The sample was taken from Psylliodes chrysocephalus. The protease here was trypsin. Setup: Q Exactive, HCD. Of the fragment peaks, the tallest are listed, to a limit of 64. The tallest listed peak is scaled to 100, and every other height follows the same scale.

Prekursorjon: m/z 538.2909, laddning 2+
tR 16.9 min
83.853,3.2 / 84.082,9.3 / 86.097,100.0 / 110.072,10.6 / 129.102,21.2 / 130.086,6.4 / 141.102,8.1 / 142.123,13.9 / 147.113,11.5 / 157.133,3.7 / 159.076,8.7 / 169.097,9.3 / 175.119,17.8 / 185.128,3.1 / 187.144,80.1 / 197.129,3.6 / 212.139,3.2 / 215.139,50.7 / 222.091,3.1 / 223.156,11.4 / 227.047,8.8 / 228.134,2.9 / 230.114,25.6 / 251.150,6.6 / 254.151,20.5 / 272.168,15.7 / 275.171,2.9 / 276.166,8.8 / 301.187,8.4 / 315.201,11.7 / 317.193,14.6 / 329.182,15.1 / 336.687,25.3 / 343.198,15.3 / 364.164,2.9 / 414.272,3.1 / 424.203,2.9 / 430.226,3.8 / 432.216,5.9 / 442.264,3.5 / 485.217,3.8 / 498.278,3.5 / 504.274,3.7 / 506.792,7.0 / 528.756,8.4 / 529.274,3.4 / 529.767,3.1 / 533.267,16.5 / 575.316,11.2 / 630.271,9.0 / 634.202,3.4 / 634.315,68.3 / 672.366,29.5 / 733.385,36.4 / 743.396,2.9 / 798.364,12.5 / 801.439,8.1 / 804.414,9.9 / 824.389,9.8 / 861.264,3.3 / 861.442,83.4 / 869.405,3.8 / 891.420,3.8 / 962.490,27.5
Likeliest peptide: ITGAVTTDAAR [near certain]
Formula: C44H78N14O17
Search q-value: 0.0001
Source protein: Obscurin (PSYICH_LOCUS8494, A0A9P0GFX6)
Location: 1496-1506
Taxon: Psylliodes chrysocephalus
Measured neutral mass: 1074.567 Da
Order not fixed by the main ion series: none
Matched peaks:
| m/z | ion |
|---|---|
| 86.10 | Imm-L/I |
| 159.08 | int TG |
| 175.12 | y1 |
| 187.14 | a2 |
| 197.13 | b2-H2O |
| 215.14 | b2 |
| 228.13 | int GAV |
| 230.11 | int TGA |
| 254.15 | b3-H2O |
| 315.20 | a4 |
| 317.19 | y3 |
| 329.18 | int TGAV |
| 343.20 | b4 |
| 414.27 | a5 |
| 432.22 | y4 |
| 442.26 | b5 |
| 533.27 | y5 |
| 634.32 | y6 |
| 733.39 | y7 |
| 804.41 | y8 |
| 861.44 | y9 |
| 962.49 | y10 |